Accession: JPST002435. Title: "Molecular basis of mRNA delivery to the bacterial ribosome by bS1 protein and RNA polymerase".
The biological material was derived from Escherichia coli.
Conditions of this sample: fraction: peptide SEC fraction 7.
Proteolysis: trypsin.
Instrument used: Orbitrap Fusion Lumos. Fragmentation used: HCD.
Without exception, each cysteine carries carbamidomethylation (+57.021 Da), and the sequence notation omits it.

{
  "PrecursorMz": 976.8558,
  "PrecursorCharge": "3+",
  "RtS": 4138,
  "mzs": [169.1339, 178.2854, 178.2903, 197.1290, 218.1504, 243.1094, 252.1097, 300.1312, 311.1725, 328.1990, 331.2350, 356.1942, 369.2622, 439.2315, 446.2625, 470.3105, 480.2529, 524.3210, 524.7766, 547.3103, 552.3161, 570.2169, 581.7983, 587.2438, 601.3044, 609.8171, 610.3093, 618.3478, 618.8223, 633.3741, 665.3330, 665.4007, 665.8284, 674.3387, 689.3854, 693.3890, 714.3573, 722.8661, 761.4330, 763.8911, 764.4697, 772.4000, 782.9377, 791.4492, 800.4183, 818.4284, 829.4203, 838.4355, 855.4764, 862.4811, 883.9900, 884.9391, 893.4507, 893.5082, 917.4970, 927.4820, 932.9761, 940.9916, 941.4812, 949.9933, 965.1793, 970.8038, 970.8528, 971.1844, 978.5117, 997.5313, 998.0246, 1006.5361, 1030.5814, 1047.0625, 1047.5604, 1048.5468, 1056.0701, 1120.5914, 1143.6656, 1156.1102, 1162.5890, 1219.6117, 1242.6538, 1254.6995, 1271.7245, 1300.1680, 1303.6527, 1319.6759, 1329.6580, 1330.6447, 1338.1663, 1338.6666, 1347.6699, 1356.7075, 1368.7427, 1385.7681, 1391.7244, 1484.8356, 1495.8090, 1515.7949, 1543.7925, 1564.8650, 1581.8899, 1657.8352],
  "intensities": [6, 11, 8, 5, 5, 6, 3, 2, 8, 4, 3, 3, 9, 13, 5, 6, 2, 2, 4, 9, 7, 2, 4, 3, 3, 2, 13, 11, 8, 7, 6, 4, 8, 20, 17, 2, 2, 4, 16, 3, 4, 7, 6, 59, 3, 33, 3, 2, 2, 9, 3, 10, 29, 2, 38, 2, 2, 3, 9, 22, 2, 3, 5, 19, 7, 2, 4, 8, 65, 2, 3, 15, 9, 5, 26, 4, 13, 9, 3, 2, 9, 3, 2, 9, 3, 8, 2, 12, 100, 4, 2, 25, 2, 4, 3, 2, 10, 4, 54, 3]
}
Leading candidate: RLVTYQTDANGQPVNQILVEAATDIAK
Estimated confidence: secure, 99%
Modifications: none
Calculated mass: 2927.5352 Da
Error: +3.5 ppm
Explained intensity: 90%
Bonds covered: 23 of 26
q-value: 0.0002
Observed mass: 2927.546 Da
Stretches of unproven order: R1-V3, D8-A9
Peak labels:
- 169.1339: internal PV-CO
- 197.1290: internal PV
- 218.1504: y2+
- 243.1094: internal NQ
- 300.1312: internal NGQ
- 311.1725: internal PVN
- 331.2350: y3+
- 356.1942: internal NQI
- 369.2622: b3+
- 439.2315: internal QPVN
- 446.2625: y4+
- 470.3105: b4+
- 480.2529: b8-H2O++
- 524.7766: b9++
- 547.3103: y5+
- 552.3161: internal PVNQI
- 581.7983: b10++
- 601.3044: b11-H2O++
- 610.3093: b11++
- 618.3478: y6+
- 633.3741: b5+
- 665.3330: b12-H2O++
- 665.4007: internal PVNQIL
- 665.8284: b12-NH3++
- 674.3387: b12++
- 689.3854: y7+
- 693.3890: y13++
- 714.3573: b13-NH3++
- 722.8661: b13++
- 761.4330: b6+
- 763.8911: b14-NH3++
- 772.4000: b14++
- 782.9377: y15-NH3++
- 791.4492: y15++
- 800.4183: y8-H2O+
- 818.4284: y8+
- 829.4203: b15++
- 855.4764: y16++
- 862.4811: b7+
- 883.9900: y17++
- 884.9391: b16-NH3++
- 893.4507: b16++
- 917.4970: y9+
- 941.4812: b17-NH3++
- 949.9933: b17++
- 970.8528: precursor-H2O+++
- 971.1844: precursor-NH3+++
- 997.5313: b18-H2O++
- 998.0246: b18-NH3++
- 1006.5361: b18++
- 1030.5814: y10+
- 1047.0625: b19-H2O++
- 1047.5604: b19-NH3++
- 1048.5468: b9+
- 1056.0701: b19++
- 1120.5914: b20++
- 1143.6656: y11+
- 1156.1102: b21++
- 1162.5890: b10+
- 1219.6117: b11+
- 1254.6995: y12-NH3+
- 1271.7245: y12+
- 1319.6759: a12+
- 1329.6580: b12-H2O+
- 1330.6447: b12-NH3+
- 1347.6699: b12+
- 1368.7427: y13-NH3+
- 1385.7681: y13+
- 1391.7244: b26++
- 1484.8356: y14+
- 1515.7949: a14+
- 1543.7925: b14+
- 1564.8650: y15-NH3+
- 1581.8899: y15+
- 1657.8352: b15+